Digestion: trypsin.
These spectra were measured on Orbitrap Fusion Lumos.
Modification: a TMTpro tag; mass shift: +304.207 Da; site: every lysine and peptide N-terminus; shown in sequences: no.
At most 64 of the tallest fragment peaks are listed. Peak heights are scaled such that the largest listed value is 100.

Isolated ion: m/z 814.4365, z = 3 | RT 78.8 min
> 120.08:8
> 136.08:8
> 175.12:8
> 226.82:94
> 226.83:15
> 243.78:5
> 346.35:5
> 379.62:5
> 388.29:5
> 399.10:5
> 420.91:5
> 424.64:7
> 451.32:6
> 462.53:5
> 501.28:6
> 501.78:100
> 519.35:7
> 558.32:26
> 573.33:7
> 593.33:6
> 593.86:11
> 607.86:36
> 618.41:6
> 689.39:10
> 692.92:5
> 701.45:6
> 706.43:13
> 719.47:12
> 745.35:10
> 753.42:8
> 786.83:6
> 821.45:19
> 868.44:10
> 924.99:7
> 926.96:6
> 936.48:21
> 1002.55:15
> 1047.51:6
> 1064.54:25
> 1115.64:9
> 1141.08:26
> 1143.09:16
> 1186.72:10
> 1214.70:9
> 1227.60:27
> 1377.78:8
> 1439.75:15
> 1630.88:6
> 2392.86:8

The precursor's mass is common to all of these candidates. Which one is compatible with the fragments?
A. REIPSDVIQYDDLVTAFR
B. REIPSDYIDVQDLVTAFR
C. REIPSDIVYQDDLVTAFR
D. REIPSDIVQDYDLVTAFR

C, which is REIPSDIVYQDDLVTAFR. b and y ion matches: 14 for A, 9 for B, 19 for C and 14 for D.

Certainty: very strong
Peak identities:
- 120.08: imm F
- 136.08: imm Y
- 175.12: y1
- 501.78: b6^2
- 558.32: b7^2
- 573.33: b2-17
- 593.33: y5
- 607.86: b8^2
- 689.39: b9^2
- 706.43: y6
- 753.42: b10^2
- 821.45: y7
- 868.44: b12^2
- 924.99: b13^2
- 936.48: y8
- 1002.55: b6
- 1047.51: y9-17
- 1064.54: y9
- 1115.64: b7
- 1186.72: a8
- 1214.70: b8
- 1227.60: y10
- 1377.78: b9
- 1439.75: y12